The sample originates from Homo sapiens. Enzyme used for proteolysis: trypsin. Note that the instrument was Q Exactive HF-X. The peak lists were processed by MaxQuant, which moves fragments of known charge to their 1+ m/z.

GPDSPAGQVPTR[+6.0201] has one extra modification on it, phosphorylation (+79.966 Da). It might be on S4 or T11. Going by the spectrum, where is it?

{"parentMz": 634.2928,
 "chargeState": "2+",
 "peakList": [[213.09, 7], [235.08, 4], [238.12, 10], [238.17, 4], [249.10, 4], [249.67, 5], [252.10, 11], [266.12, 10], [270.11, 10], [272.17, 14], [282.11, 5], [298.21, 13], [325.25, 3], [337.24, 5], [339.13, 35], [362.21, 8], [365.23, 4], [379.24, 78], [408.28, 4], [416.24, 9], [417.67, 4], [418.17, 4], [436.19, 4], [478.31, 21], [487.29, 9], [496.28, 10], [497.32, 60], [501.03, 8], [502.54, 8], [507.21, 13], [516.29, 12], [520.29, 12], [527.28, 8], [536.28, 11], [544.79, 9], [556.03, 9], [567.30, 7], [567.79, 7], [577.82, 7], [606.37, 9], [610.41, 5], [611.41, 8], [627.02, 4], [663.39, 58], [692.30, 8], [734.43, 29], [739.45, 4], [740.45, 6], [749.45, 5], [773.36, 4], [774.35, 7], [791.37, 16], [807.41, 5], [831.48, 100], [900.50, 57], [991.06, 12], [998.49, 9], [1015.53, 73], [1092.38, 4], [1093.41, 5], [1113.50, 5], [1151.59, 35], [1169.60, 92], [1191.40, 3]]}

There is a fit between y3 at 379.24, y6 at 663.39 and y8 at 831.48 and S4, and none between y3 at 379.24, y6 at 663.39 and y8 at 831.48 and T11. The residue carrying it is S4: GPDS[+79.9663]PAGQVPTR[+6.0201].

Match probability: 0.99
Assigned peaks: 379.24 is y3; 478.31 is y4; 606.37 is y5; 663.39 is y6; 734.43 is y7; 831.48 is y8; 416.24 is y8²⁺; 998.49 is y9; 1113.50 is y10; 270.11 is b3; 362.21 is y3-NH3; 900.50 is y9-H3PO4; 1015.53 is y10-H3PO4; 252.10 is b3-H2O; 339.13 is b4-H3PO4; 436.19 is b5-H3PO4; 692.30 is b8-H3PO4; 791.37 is b9-H3PO4; 213.09 is int. PD